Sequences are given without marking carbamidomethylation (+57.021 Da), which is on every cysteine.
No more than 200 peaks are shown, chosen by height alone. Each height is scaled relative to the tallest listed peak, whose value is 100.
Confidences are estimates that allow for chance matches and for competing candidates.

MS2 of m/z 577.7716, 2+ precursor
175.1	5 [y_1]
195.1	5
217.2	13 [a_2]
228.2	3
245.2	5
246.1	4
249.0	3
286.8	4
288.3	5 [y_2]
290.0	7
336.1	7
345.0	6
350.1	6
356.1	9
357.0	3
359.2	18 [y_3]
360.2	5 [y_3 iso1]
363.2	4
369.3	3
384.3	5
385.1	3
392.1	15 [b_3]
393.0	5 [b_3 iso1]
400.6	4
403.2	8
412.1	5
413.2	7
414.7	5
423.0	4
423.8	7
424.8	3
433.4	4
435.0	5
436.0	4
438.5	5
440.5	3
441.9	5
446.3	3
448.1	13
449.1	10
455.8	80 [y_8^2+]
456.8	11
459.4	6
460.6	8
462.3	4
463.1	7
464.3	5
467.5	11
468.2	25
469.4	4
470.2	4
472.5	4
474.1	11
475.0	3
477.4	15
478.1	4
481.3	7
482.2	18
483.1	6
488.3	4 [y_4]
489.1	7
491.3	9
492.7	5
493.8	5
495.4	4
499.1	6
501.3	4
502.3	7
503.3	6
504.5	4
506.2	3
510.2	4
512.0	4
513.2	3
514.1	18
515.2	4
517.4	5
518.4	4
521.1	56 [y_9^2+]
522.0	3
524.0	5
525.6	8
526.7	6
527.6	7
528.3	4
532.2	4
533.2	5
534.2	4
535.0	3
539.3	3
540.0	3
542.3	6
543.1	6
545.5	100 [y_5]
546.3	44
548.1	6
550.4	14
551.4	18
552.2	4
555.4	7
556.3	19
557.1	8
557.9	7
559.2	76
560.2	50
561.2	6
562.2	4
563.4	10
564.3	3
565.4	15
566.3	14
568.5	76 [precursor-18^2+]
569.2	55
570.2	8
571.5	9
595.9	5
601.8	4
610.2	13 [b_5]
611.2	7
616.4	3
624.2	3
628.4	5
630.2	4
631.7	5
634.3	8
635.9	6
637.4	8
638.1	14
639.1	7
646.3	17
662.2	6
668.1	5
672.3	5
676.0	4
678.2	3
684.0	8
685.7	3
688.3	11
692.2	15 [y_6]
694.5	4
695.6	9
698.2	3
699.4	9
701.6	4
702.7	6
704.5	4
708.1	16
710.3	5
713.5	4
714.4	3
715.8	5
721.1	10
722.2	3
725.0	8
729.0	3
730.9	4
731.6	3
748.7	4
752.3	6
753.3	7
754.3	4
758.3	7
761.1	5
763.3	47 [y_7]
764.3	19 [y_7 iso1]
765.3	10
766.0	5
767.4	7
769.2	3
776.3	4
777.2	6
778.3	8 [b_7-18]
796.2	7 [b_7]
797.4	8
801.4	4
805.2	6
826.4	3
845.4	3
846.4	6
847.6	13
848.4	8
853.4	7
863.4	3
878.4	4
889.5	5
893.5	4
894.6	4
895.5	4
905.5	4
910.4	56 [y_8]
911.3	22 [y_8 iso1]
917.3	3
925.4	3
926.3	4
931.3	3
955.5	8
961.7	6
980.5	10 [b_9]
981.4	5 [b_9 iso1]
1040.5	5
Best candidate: LMM[Oxidation]AM[Oxidation]GEALR (confidence 99%)
Monoisotopic mass: 1153.5294 Da; Precursor mass error: -0.6 ppm; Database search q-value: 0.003; Source protein: Sedoheptulose-1,7-bisphosphatase, chloroplastic (KP509_06G067900, A0A8T2ULA7); Neutral mass: 1153.529 Da; Order not shown by the fragments: none

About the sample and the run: Source organism: Ceratopteris richardii. The sample: run type: fraction series; material: frond extract; extract: native extract, size exclusion chromatography. Proteolysis: trypsin. Which instrument? Orbitrap Fusion. The fragment scans are low resolution (about ±0.5 m/z).